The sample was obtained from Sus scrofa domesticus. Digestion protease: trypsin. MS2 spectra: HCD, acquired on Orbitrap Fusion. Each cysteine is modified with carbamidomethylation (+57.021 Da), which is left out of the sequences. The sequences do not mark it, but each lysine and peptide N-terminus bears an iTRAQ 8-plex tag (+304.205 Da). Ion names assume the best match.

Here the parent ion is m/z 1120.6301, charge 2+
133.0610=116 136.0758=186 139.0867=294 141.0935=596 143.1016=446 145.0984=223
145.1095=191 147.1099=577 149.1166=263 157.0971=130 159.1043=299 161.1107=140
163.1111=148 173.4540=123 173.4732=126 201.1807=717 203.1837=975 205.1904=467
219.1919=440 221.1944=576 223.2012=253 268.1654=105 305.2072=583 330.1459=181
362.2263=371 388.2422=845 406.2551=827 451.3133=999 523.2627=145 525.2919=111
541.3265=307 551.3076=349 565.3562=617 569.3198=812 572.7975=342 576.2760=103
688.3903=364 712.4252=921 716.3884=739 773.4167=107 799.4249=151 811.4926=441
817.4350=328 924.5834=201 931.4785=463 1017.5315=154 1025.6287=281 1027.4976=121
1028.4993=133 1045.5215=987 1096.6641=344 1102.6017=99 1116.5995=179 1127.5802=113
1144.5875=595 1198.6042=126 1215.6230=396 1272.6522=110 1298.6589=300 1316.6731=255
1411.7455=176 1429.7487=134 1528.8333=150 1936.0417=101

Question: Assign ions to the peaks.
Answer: y1+ +K at 451.3133, y2+ +N at 565.3562, y3+ +F at 712.4252, y4+ +V at 811.4926, y5+ +L at 924.5834, y6+ +T at 1025.6287, y7+ +A at 1096.6641, b1+ +T at 406.2551, b2+ +Y at 569.3198, b3+ +F at 716.3884, b4+ +T at 817.4350, b5+ +N at 931.4785, b6+ +N at 1045.5215, b7+ +V at 1144.5875, b8+ +A at 1215.6230, b9+ +T at 1316.6731, b10+ +L at 1429.7487, b11+ +V at 1528.8333, b2-H2O+ at 551.3076, b4-H2O+ at 799.4249, b6-NH3+ at 1028.4993, b8-NH3+ at 1198.6042, b9-H2O+ at 1298.6589, b10-H2O+ at 1411.7455, a2+ at 541.3265, a3+ at 688.3903, a6+ at 1017.5315, a7+ at 1116.5995, immonium Y at 136.0758

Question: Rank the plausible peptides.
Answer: TYFTNNVATLVFNK
Est. probability: 99%